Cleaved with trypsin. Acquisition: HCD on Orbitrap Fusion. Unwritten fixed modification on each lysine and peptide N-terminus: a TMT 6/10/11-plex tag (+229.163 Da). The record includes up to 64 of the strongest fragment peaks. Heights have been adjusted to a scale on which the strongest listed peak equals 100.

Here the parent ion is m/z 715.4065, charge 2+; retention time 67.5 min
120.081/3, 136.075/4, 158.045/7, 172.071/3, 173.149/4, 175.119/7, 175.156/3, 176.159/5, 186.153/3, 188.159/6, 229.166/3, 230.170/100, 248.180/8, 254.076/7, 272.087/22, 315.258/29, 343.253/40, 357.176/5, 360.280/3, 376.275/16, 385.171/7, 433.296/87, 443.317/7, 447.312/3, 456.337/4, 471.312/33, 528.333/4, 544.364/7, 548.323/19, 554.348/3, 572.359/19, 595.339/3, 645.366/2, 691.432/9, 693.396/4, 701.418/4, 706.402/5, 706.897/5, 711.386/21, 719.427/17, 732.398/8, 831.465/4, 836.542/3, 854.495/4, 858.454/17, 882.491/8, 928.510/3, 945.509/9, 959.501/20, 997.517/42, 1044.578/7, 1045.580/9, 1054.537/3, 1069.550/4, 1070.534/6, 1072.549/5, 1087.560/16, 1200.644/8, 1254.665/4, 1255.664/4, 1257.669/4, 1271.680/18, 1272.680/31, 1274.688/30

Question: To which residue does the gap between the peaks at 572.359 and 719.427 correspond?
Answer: It works out to 147.068, which fits phenylalanine (F) (residue mass 147.068).

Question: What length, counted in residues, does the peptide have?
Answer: Residue count: 8.

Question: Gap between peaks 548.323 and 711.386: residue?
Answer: Peak-to-peak difference 163.063; matches tyrosine (Y), residue mass 163.063.

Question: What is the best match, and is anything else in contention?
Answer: LQTFYDGK - near certain, 99%

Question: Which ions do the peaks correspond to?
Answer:
ion	m/z
imm F	120.081
imm Y	136.075
tag ion	230.170
a1	315.258
b1	343.253
y1	376.275
y2	433.296
a2	443.317
b2	471.312
a3	544.364
y3	548.323
b3-H2O	554.348
b3	572.359
a4	691.432
b4-H2O	701.418
precursor-H2O^2+	706.402
precursor-NH3^2+	706.897
y4	711.386
b4	719.427
a5	854.495
y5	858.454
b5	882.491
y6	959.501
b6	997.517
b7	1054.537
y7-H2O	1069.550
y7-NH3	1070.534
y7	1087.560